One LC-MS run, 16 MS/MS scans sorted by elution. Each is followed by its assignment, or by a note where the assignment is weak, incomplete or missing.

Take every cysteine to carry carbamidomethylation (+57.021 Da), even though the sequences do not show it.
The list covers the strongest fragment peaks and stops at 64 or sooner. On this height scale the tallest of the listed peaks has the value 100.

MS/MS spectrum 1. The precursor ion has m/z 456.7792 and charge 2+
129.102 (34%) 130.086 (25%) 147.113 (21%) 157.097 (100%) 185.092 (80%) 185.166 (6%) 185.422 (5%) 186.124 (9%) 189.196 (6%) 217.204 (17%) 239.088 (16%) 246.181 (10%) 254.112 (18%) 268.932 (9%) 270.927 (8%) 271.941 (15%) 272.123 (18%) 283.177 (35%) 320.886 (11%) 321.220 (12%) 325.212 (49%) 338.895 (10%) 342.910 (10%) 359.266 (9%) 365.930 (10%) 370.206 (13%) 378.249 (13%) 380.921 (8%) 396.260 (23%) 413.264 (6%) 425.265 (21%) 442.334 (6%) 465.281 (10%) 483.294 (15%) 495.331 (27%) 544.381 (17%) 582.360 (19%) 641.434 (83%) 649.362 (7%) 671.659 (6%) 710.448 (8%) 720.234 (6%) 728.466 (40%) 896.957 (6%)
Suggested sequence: SPSPGKLVK
Reliability: confident, 99%
Fragment ions: y1-H2O 129.102, y1-NH3 130.086, y1 147.113, a2 157.097, b2 185.092, internal GK 186.124, y2 246.181, b3-H2O 254.112, b3 272.123, internal PGK 283.177, y6++ 321.220, y3 359.266, internal SPGK 370.206, internal PGKL 396.260, y8++ 413.264, internal PGKLV 495.331, y5 544.381, y6 641.434, b7-H2O 649.362, y7 728.466

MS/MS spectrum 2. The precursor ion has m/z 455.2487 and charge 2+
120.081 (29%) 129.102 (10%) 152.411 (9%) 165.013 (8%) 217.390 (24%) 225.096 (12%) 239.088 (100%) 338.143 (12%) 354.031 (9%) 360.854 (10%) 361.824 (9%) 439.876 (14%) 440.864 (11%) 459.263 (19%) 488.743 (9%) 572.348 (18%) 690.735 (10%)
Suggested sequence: (+42.01)-ASHIIGNR
Reliability: fairly confident, 90%
Fragment ions: b3 338.143, y4 459.263, y5 572.348

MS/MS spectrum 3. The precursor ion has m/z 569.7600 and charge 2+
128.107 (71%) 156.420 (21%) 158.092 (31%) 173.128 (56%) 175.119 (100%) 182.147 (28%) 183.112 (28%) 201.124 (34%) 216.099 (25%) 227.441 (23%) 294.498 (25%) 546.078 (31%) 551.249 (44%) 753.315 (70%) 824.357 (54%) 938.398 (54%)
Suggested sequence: VTNASDNFDR
Reliability: confident, 99%
Fragment ions: y1-NH3 158.092, a2 173.128, y1 175.119, b2-H2O 183.112, b2 201.124, internal TN 216.099, y6 753.315, y7 824.357, y8 938.398

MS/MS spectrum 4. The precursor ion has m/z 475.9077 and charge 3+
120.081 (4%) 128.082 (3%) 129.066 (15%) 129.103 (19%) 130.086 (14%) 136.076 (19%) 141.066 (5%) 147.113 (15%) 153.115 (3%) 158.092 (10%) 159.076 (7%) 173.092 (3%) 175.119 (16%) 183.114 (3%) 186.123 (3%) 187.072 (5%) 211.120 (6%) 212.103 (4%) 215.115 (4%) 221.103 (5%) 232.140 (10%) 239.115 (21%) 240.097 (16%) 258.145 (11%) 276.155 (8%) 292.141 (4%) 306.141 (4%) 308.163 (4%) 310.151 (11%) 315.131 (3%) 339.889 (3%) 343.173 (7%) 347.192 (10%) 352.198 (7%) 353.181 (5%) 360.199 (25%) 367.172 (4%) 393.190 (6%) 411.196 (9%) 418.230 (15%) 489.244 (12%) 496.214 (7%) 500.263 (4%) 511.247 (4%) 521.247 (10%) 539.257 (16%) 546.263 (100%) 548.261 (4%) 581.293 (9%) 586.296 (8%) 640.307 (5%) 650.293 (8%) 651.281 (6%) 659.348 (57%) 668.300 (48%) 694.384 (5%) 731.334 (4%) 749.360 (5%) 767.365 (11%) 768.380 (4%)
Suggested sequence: ATHTQEVLGEQGR
Reliability: confident, 99%
Fragment ions: y1-NH3 158.092, internal GE-CO 159.076, b2 173.092, y1 175.119, internal GE 187.072, internal TH-CO 211.120, y2-NH3 215.115, internal TH-H2O 221.103, y2 232.140, internal TH 239.115, b3-H2O 292.141, b3 310.151, internal GEQ 315.131, y3-NH3 343.173, y3 360.199, internal HTQ 367.172, b4-H2O 393.190, b4 411.196, y4 489.244, internal HTQE 496.214, b5-H2O 521.247, b5 539.257, y5 546.263, a6 640.307, b6-H2O 650.293, y6 659.348, b6 668.300, b7-H2O 749.360, b7 767.365

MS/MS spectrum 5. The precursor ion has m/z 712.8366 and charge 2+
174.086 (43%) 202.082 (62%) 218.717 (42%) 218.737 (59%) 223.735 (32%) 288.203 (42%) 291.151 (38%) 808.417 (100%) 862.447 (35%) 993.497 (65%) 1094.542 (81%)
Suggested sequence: NSETGQYEVEIR
Reliability: fairly confident, 90%
Fragment ions: a2 174.086, b2 202.082, y2 288.203, y6 808.417, y8 993.497, y9 1094.542

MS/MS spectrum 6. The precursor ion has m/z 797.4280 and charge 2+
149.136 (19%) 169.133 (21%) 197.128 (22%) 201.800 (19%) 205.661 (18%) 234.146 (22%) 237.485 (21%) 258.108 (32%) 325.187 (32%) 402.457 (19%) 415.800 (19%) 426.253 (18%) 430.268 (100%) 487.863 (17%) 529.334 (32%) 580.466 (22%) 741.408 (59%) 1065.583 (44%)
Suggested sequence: IGTGEAPVQPDVPVSK
Reliability: fairly confident, 90%
Fragment ions: internal PV-CO 169.133, internal PV 197.128, y2 234.146, internal GEA 258.108, internal PVQ 325.187, y4 430.268, y5 529.334, y7 741.408, y10 1065.583

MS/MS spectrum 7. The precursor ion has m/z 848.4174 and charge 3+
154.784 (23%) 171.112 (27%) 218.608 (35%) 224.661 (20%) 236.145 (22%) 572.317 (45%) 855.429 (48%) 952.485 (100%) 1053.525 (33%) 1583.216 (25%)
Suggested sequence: VAEGEDSHAGPVELVTPPADAPAGTR
Reliability: tentative, 60%
Not ruled out: something else (tentative, 40%)
Fragment ions: b2 171.112, y6 572.317, y9 855.429, y10 952.485, y11 1053.525

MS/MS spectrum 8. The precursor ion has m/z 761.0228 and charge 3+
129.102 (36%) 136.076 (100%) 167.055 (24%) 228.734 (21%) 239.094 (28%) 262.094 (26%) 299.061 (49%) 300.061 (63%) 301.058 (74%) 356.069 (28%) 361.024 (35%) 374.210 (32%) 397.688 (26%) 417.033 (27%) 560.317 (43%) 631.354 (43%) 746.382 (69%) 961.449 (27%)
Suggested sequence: LPYNYYGTYGQSQDASVAQR
Reliability: tentative, 60%
Not ruled out: something else (tentative, 40%)
Fragment ions: Imm-Y 136.076, b3 374.210, y5 560.317, y6 631.354, y7 746.382

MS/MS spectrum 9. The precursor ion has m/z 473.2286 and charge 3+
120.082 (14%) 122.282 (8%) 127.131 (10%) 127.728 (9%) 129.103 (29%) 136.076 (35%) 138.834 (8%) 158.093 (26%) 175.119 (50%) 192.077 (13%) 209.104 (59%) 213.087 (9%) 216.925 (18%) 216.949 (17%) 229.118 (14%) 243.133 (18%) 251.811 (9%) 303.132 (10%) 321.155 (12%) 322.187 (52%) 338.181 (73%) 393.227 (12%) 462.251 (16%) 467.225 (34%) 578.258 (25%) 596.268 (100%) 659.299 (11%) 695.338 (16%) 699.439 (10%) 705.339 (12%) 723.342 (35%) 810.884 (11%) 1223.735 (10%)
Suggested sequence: AHLASEGGVEEYR
Reliability: confident, 99%
Fragment ions: Imm-Y 136.076, y1-NH3 158.093, y1 175.119, b2 209.104, internal VE 229.118, y2-NH3 321.155, b3 322.187, y2 338.181, b4 393.227, b5-H2O 462.251, y3 467.225, y4-H2O 578.258, y4 596.268, y5 695.338, b8 723.342

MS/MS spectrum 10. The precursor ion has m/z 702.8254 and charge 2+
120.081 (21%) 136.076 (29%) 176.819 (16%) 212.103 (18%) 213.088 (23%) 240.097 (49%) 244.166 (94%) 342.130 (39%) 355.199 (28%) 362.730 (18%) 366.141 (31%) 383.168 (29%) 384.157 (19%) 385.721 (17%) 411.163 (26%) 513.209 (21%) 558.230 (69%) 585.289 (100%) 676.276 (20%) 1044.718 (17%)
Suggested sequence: (-17.03)-QQGNFYVPDEPK
Reliability: fairly confident, 90%
Fragment ions: Imm-F 120.081, Imm-Y 136.076, a2 212.103, internal PD 213.088, b2 240.097, y2 244.166, internal PDE 342.130, y3-H2O 355.199, a4 383.168, b4 411.163, b5 558.230, y5 585.289

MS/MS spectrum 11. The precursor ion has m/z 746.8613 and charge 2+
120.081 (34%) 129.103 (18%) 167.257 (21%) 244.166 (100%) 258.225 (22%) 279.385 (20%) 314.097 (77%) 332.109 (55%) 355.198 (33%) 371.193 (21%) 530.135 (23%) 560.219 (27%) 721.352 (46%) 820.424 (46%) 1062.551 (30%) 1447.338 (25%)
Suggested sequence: DSEVEIVGGSFEPK
Reliability: fairly confident, 90%
Fragment ions: Imm-F 120.081, y1-H2O 129.103, y2 244.166, b3-H2O 314.097, b3 332.109, y3-H2O 355.198, b5 560.219, y7 721.352, y8 820.424, y10 1062.551

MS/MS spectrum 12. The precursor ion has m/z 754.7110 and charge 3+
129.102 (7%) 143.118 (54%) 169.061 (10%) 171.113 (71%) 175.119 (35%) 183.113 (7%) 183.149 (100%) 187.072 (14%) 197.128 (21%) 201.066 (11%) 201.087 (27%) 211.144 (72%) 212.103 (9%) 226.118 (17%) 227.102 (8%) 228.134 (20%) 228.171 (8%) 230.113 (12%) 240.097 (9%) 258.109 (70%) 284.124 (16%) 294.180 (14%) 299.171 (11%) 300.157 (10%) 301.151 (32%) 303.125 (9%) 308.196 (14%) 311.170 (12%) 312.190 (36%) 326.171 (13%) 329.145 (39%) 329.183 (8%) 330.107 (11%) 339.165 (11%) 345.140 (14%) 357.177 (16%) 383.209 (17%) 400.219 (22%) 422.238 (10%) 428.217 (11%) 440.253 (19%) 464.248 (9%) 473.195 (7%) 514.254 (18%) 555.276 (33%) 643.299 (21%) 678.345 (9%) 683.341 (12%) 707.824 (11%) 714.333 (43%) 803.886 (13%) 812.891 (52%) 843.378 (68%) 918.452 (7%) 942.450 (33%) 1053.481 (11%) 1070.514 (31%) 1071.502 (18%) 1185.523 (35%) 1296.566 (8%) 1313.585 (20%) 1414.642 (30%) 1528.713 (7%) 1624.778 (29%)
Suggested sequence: VAEGAPLPLTQDQVEAEMAHR
Reliability: confident, 99%
Fragment ions: a2 143.118, internal EG-H2O 169.061, b2 171.113, y1 175.119, internal PL-CO 183.149, internal EG 187.072, internal AE 201.087, internal PL 211.144, internal TQ-H2O 212.103, internal GAP 226.118, internal QV 228.134, internal TQ 230.113, internal AEG-H2O 240.097, internal AEG 258.109, internal PLT-H2O 294.180, b3 300.157, internal PLP 308.196, internal PLT 312.190, internal AEGA 329.145, a4 329.183, b4-H2O 339.165, internal TQD 345.140, b4 357.177, y3 383.209, a5 400.219, b5 428.217, internal PLTQ 440.253, y4 514.254, internal PLTQD 555.276, y5 643.299, y12++ 707.824, y6 714.333, y14-H2O++ 803.886, y14++ 812.891, y7 843.378, y8 942.450, y9-NH3 1053.481, y9 1070.514, y10 1185.523, y11-NH3 1296.566, y11 1313.585, y12 1414.642, y14 1624.778

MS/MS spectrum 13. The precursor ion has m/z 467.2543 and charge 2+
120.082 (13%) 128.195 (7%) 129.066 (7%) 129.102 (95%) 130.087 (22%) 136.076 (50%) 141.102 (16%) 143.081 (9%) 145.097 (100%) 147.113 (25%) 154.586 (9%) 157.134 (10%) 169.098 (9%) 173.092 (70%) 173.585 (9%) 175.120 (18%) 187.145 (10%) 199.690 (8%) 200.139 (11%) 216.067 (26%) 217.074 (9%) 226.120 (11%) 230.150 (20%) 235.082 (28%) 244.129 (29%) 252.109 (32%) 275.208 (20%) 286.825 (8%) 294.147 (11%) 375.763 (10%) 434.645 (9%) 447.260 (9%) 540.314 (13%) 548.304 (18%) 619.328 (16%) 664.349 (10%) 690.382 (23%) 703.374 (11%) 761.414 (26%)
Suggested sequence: TAAAATGDKK
Reliability: confident, 99%
Fragment ions: y1-H2O 129.102, y1-NH3 130.087, internal AA 143.081, a2 145.097, y1 147.113, b2 173.092, b3-H2O 226.120, b3 244.129, y2 275.208, y4 447.260, y5 548.304, y7 690.382, y8 761.414

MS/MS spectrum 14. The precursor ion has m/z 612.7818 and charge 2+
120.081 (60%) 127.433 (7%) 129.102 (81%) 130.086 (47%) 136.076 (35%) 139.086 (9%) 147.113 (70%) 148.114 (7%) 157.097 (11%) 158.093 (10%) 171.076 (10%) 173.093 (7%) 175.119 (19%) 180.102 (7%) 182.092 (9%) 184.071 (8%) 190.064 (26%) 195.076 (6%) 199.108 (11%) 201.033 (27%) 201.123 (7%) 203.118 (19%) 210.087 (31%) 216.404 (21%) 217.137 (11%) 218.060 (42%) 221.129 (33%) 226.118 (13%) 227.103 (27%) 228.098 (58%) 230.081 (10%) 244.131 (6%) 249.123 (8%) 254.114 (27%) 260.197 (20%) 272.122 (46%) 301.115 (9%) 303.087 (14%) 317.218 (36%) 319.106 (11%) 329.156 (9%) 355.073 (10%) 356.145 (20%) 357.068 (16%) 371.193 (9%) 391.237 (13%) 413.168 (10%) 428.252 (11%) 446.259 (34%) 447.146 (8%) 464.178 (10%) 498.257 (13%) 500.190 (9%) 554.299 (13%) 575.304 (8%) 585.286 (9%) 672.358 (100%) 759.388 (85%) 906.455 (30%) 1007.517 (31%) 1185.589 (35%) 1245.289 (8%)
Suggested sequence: GCTFSPEEGLK
Reliability: confident, 99%
Fragment ions: Imm-F 120.081, y1-H2O 129.102, y1-NH3 130.086, y1 147.113, y1 M+1 148.114, a2 190.064, internal PE-CO 199.108, b2 218.060, internal TF-CO 221.129, internal PE 227.103, internal TF 249.123, y2 260.197, y3 317.218, b3 319.106, internal PEE 356.145, y7-H2O++ 371.193, internal PEEG 413.168, y4-H2O 428.252, y4 446.259, y5 575.304, y6 672.358, y7 759.388, y8 906.455, y9 1007.517

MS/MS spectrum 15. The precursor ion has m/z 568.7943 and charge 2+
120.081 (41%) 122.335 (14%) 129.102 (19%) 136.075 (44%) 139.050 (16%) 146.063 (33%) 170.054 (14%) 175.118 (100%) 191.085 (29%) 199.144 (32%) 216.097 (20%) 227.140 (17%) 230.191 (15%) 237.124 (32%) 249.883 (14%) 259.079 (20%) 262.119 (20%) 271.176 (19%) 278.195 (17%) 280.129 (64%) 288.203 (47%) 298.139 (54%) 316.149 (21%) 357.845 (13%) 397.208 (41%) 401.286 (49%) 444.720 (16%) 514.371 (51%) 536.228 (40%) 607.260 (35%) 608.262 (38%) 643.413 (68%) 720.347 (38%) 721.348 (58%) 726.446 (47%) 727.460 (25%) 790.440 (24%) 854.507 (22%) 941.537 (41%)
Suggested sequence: MSQM(+15.99)ELILR
Reliability: fairly confident, 90%
Not ruled out: M(+15.99)SQMELILR (doubtful, 10%)
These differ only in where the modification sits.
Fragment ions for the first candidate: y1 175.118, a2 191.085, y2-NH3 271.176, y2 288.203, y3 401.286, y4 514.371, y5 643.413, y6-CH4SO 726.446, y6 790.440, y7-CH4SO 854.507, y8-CH4SO 941.537

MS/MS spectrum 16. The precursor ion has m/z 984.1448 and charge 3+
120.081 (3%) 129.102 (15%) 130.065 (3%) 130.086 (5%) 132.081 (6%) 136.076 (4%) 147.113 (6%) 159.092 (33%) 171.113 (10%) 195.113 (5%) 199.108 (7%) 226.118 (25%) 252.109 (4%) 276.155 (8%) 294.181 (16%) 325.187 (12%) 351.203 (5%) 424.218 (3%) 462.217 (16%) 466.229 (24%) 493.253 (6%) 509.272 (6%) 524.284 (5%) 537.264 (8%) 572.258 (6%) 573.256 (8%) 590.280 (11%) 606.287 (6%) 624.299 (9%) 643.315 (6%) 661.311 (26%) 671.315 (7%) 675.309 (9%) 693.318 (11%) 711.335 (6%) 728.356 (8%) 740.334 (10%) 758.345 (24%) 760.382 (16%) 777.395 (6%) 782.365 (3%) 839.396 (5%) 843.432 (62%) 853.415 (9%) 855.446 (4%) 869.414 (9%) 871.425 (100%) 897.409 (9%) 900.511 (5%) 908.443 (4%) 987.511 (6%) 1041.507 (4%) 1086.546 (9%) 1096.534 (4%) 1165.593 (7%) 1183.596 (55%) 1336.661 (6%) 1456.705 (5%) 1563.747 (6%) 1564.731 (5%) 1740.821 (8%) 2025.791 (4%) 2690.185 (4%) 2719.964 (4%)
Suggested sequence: GRDENVSIPPVGDASSWPTPQVAQGEEK
Reliability: confident, 99%
Fragment ions: y1-H2O 129.102, y2-NH3++ 130.065, y1-NH3 130.086, y1 147.113, Imm-W 159.092, internal VA 171.113, internal PP 195.113, internal PT 199.108, internal PQ 226.118, y2 276.155, internal PPV 294.181, internal PQV 325.187, internal PPVG 351.203, internal PTPQ 424.218, y4 462.217, internal PPVGD 466.229, y9++ 493.253, internal PQVAQ 524.284, internal PPVGDA 537.264, y5-H2O 572.258, y5-NH3 573.256, y5 590.280, y6-H2O 643.315, y6 661.311, b6 671.315, b7-H2O 740.334, b7 758.345, y7 760.382, b16-H2O++ 782.365, a8 843.432, b8-H2O 853.415, b8 871.425, y10 1086.546, y11-H2O 1165.593, y11 1183.596, b13 1336.661, y13 1456.705, b16-H2O 1563.747, b16-NH3 1564.731

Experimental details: Source species: Aspergillus fumigatus CEA10. The sample: strain: CEA10; extract: SDS buffer extract. Protease used: trypsin. The instrument used was Q Exactive HF.